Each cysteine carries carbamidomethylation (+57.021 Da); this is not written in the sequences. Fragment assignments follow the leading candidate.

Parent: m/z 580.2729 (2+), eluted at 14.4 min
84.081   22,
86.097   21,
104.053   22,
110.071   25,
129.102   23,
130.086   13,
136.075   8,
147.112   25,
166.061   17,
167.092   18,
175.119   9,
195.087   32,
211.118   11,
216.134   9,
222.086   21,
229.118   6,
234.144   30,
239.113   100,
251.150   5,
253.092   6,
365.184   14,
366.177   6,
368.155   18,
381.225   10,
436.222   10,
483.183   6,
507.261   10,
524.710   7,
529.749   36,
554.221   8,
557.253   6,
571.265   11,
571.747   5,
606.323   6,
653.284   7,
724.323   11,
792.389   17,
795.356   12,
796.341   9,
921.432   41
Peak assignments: {"147.11": "y1 +K", "234.14": "y2 +S", "365.18": "y3 +M", "436.22": "y4 +A", "507.26": "y5 +A", "606.32": "y6 +V", "792.39": "y8 +DA", "921.43": "y9 +E", "529.75": "y10++ +H", "239.11": "b2 +TH", "368.16": "b3 +E", "483.18": "b4 +D", "554.22": "b5 +A", "653.28": "b6 +V", "724.32": "b7 +A", "795.36": "b8 +A", "129.10": "y1-H2O", "130.09": "y1-NH3", "216.13": "y2-H2O", "211.12": "a2", "571.27": "p-H2O++", "84.08": "Imm-K-NH3", "104.05": "Imm-M", "110.07": "Imm-H"}
Peptide call: THEDAVAAMSK (confident, 99%)
PTMs: none | Chemical formula: C47H78N14O18S | Precursor error: -2.3 ppm | Intensity explained: 72% | Cleavages seen: 10 of 10 | Observed mass: 1158.531 Da

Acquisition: Sample from Homo sapiens. Sample details: strain: K562; treatment: none (nuclear proteome); extract: nuclear extract, FASP digest; method: label-free, SAX fractionation; fraction: SAX pH 6. MS2 fragmentation method: HCD.